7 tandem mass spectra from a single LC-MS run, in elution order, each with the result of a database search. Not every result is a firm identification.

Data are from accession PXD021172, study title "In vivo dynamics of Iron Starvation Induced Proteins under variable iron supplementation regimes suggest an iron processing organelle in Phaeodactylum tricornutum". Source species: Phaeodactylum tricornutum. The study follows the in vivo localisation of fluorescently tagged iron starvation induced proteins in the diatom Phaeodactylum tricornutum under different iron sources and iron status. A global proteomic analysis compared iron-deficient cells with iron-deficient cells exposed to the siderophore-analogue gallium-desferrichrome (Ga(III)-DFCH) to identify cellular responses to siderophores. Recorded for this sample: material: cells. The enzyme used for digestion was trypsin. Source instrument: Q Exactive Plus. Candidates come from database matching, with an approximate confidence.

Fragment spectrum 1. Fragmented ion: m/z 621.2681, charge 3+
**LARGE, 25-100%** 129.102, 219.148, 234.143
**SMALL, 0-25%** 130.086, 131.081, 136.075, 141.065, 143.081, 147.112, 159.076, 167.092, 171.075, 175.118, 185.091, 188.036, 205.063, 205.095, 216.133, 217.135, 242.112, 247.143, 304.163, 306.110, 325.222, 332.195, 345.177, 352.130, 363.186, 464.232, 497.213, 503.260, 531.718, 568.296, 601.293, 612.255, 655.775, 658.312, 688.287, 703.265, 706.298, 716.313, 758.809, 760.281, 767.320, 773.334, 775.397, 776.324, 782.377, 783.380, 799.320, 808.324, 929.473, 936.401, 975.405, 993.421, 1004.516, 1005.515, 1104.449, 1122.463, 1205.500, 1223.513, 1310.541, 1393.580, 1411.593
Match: VFGM(ox)TSTEGYDH(cam)TESK
Posterior probability: 0.60
Alternatives: VFGM(ox)TSTEGYD(cam)HTESK, 0.15
Annotation (first sequence):
147.112 → y1
234.143 → y2
363.186 → y3
464.232 → y4
658.312 → y5
773.334 → y6
936.401 → y7
993.421 → y8
497.213 → y8^2+
1122.463 → y9
1223.513 → y10
612.255 → y10^2+
1310.541 → y11
655.775 → y11^2+
1411.593 → y12
706.298 → y12^2+
808.324 → y14^2+
247.143 → b2
304.163 → b3
129.102 → y1-H2O
130.086 → y1-NH3
216.133 → y2-H2O
345.177 → y3-H2O
975.405 → y8-H2O
1104.449 → y9-H2O
1205.500 → y10-H2O
1393.580 → y12-H2O
776.324 → y14-CH4SO^2+
799.320 → y14-H2O^2+
219.148 → a2
205.063 → int(GM(ox))
205.095 → int(FG)
306.110 → int(GM(ox)T)
352.130 → int(FGM(ox))
136.075 → imm Y

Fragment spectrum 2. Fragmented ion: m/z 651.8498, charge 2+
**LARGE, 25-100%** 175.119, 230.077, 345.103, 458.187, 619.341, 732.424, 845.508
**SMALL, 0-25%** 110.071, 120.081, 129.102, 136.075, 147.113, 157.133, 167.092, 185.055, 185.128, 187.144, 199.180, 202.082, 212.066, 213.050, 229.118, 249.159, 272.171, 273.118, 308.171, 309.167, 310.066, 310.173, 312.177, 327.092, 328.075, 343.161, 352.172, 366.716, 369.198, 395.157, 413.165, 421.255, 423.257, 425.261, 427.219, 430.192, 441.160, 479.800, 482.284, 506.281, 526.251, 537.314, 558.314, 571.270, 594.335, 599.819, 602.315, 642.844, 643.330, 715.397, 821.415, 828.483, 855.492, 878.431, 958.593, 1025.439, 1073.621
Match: DNDLILHLH(cam)R
Posterior probability: 0.65
Alternatives: DNDLILH(cam)LHR, 0.05
Annotation (first sequence):
175.119 → y1
369.198 → y2
482.284 → y3
619.341 → y4
732.424 → y5
366.716 → y5^2+
845.508 → y6
423.257 → y6^2+
958.593 → y7
479.800 → y7^2+
1073.621 → y8
537.314 → y8^2+
594.335 → y9^2+
230.077 → b2
345.103 → b3
458.187 → b4
571.270 → b5
821.415 → b7
352.172 → y2-NH3
602.315 → y4-NH3
715.397 → y5-NH3
828.483 → y6-NH3
212.066 → b2-H2O
213.050 → b2-NH3
327.092 → b3-H2O
328.075 → b3-NH3
441.160 → b4-NH3
202.082 → a2
430.192 → a4
642.844 → precursor-H2O^2+
643.330 → precursor-NH3^2+
229.118 → int(DL)
308.171 → int(LH(cam))
343.161 → int(NDL)
558.314 → int(LHLH(cam))
110.071 → imm H

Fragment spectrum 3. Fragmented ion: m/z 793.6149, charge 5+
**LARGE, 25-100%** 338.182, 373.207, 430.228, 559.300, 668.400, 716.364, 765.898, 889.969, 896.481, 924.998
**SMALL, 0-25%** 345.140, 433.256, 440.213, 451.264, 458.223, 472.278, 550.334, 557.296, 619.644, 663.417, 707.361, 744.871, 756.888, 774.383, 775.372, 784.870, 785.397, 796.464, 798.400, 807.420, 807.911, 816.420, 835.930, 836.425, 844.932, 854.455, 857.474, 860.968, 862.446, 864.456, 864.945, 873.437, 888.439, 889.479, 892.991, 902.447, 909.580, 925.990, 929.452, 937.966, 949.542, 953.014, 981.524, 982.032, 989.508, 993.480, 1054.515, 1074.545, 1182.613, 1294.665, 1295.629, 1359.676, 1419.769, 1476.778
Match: VHTIVISTQHAEDVTNEQIAADLM(ox)EH(cam)VIKPVVPEK
Posterior probability: 0.20
Alternatives: VHTIVISTQHAEDVTNEQIAAD(cam)LM(ox)EHVIKPVVPEK, 0.10; VHTIVISTQHAEDVTNEQIAADLM(ox)E(cam)HVIKPVVPEK, 0.10
Annotation (first sequence):
373.207 → y3
472.278 → y4
668.400 → y6
909.580 → y8
889.479 → y15^2+
924.998 → y16^2+
338.182 → b3
451.264 → b4
550.334 → b5
663.417 → b6
716.364 → b13^2+
765.898 → b14^2+
816.420 → b15^2+
873.437 → b16^2+
937.966 → b17^2+
857.474 → y15-CH4SO^2+
433.256 → b4-H2O
707.361 → b13-H2O^2+
756.888 → b14-H2O^2+
807.420 → b15-H2O^2+
807.911 → b15-NH3^2+
929.452 → b17-NH3^2+
993.480 → b18-NH3^2+
345.140 → int(TNE)
430.228 → int(ISTQ)

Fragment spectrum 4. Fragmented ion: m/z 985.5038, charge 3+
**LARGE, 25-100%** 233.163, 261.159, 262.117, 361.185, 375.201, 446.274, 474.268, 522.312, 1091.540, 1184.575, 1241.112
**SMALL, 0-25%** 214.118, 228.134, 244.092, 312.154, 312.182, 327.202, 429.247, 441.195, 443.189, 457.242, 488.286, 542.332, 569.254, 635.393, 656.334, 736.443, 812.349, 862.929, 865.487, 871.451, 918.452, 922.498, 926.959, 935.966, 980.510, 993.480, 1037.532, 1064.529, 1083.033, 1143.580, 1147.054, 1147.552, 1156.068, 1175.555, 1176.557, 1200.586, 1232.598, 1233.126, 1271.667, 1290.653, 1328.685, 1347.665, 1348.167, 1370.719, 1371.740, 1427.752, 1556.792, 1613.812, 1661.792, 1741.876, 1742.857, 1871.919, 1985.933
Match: IFNVIGEPVDEQGE(cam)VKYDETLPIHR
Posterior probability: 0.35
Alternatives: IFNVIGEPVDEQGEVKYD(cam)ETLPIHR, 0.25; IFNVIGEPVDEQGEVK(cam)YDETLPIHR, 0.10
Annotation (first sequence):
312.182 → y2
522.312 → y4
635.393 → y5
736.443 → y6
865.487 → y7
980.510 → y8
1143.580 → y9
1271.667 → y10
1370.719 → y11
1556.792 → y12
1613.812 → y13
1741.876 → y14
871.451 → y14^2+
935.966 → y15^2+
1985.933 → y16
993.480 → y16^2+
1091.540 → y18^2+
1156.068 → y19^2+
1184.575 → y20^2+
1241.112 → y21^2+
1290.653 → y22^2+
1347.665 → y23^2+
261.159 → b2
375.201 → b3
474.268 → b4
862.929 → y14-NH3^2+
926.959 → y15-H2O^2+
1083.033 → y18-NH3^2+
1147.054 → y19-H2O^2+
1147.552 → y19-NH3^2+
1175.555 → y20-H2O^2+
1232.598 → y21-NH3^2+
457.242 → b4-NH3
233.163 → a2
446.274 → a4
214.118 → int(NV)
244.092 → int(GE(cam))
262.117 → int(FN)
312.154 → int(PVD)
327.202 → int(NVI)
361.185 → int(FNV)
441.195 → int(EPVD)
569.254 → int(PVDEQ)
1348.167 → y23^2+ 13C

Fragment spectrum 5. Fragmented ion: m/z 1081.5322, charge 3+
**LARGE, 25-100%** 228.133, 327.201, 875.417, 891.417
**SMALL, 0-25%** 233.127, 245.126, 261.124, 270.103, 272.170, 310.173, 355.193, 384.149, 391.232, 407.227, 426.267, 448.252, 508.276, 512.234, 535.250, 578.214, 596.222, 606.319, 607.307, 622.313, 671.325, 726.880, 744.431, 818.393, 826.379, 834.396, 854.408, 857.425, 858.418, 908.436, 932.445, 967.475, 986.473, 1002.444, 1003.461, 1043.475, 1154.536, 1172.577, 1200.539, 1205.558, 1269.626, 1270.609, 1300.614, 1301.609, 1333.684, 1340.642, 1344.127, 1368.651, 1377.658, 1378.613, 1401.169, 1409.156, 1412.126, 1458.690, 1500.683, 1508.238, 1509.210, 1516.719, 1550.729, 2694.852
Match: VQVVMNTEGRPLD(cam)ADIELWQGPDNTPYK
Posterior probability: 0.10
Alternatives: VQVVMNTEGRPLDAD(cam)IELWQGPDNTPYK, 0.10; VQVVMNTEGRPLDADIE(cam)LWQGPDNTPYK, 0.10; VQVVMNTE(cam)GRPLDADIELWQGPDNTPYK, 0.05
Annotation (first sequence):
310.173 → y2
407.227 → y3
508.276 → y4
622.313 → y5
834.396 → y7
891.417 → y8
1205.558 → y10
1409.156 → y24^2+
1458.690 → y25^2+
1508.238 → y26^2+
228.133 → b2
327.201 → b3
426.267 → b4
606.319 → b11^2+
1002.444 → y9-NH3
1300.614 → y11-H2O
1301.609 → y11-NH3
233.127 → int(PY-CO)
261.124 → int(PY)
384.149 → int(GPDN)

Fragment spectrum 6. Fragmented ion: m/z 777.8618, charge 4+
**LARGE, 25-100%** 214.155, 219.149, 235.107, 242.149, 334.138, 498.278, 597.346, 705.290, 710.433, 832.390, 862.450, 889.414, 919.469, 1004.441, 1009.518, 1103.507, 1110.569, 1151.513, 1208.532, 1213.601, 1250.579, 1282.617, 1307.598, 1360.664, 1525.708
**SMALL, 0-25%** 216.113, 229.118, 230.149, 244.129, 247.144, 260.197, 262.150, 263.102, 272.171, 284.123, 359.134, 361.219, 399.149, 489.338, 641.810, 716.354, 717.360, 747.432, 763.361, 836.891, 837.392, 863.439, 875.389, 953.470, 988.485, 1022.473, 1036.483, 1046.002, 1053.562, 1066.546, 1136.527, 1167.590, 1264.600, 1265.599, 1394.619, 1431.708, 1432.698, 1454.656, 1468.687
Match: GEFVGDFRNDAIDFGWD(cam)TFDEETKLK
Posterior probability: 0.35
Annotation:
260.197 → y2
489.338 → y4
747.432 → y6
862.450 → y7
1009.518 → y8
1110.569 → y9
1282.617 → y10
641.810 → y10^2+
1468.687 → y11
1525.708 → y12
763.361 → y12^2+
836.891 → y13^2+
334.138 → b3
1022.473 → b9
1208.532 → b11
1264.600 → y10-H2O
1265.599 → y10-NH3
837.392 → y13^2+ 13C

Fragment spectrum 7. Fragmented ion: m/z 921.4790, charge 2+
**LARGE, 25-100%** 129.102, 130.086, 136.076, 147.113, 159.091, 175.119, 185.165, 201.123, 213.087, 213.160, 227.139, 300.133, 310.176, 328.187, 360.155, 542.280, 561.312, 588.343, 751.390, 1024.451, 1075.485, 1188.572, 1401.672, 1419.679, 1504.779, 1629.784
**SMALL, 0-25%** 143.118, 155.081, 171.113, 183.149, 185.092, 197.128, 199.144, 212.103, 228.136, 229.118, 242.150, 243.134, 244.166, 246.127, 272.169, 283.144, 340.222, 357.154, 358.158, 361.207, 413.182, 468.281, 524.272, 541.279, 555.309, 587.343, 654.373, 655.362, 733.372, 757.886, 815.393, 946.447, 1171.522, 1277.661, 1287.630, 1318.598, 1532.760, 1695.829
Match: LVDLNVIEQC(cam)VNLYK plus a sodium ion in place of a proton (+21.982 Da), site not determined
Posterior probability: 0.90
Annotation:
147.113 → y1
310.176 → y2
1075.485 → y8
1188.572 → y9
1287.630 → y10
1401.672 → y11
757.886 → y12^2+
1629.784 → y13
815.393 → y13^2+
213.160 → b2
328.187 → b3
555.309 → b5
654.373 → b6
1419.679 → b12
1532.760 → b13
1695.829 → b14
129.102 → y1-H2O
130.086 → y1-NH3
1171.522 → y9-NH3
185.165 → a2
1504.779 → a13
136.076 → imm Y